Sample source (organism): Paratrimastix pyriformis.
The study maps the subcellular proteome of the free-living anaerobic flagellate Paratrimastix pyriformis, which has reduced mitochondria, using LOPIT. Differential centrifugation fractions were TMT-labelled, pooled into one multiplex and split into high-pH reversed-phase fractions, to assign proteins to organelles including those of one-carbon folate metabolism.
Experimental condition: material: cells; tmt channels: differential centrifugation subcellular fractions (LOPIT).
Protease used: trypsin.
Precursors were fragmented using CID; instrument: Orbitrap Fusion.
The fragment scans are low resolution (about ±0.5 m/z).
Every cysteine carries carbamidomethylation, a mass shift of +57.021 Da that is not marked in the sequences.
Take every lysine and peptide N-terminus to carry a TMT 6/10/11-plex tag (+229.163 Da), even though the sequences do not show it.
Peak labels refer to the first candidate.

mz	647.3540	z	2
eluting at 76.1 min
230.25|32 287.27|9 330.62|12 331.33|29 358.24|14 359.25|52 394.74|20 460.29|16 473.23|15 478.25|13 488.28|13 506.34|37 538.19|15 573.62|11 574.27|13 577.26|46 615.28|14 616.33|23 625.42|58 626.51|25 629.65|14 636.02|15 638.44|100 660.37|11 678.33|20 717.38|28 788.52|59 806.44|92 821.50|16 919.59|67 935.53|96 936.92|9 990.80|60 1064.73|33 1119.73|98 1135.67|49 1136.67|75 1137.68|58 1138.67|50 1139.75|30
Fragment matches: 616.33 [y(5)], 717.38 [y(6)], 788.52 [y(7)], 394.74 [y(7)^2], 935.53 [y(8)], 359.25 [b(1)], 506.34 [b(2)], 577.26 [b(3)], 678.33 [b(4)], 806.44 [b(5)], 919.59 [b(6)], 1119.73 [b(8)], 358.24 [y(3)-NH3], 660.37 [b(4)-H2O], 331.33 [a(1)], 478.25 [a(2)], 488.28 [y(4) or b(2)-H2O], 638.44 [parent-H2O^2]
Matches: {"EFATQLAER": "almost certain, 99%"}
Molecular formula: C54[13C]4H93N14[15N]O18 | Precursor mass error: +0.5 ppm | Explained intensity: 57% | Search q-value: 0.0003 | Source protein: Nuclear pore complex protein Nup85 (PAPYR_4953, A0ABQ8UMD2) | Observed mass: 1292.693 Da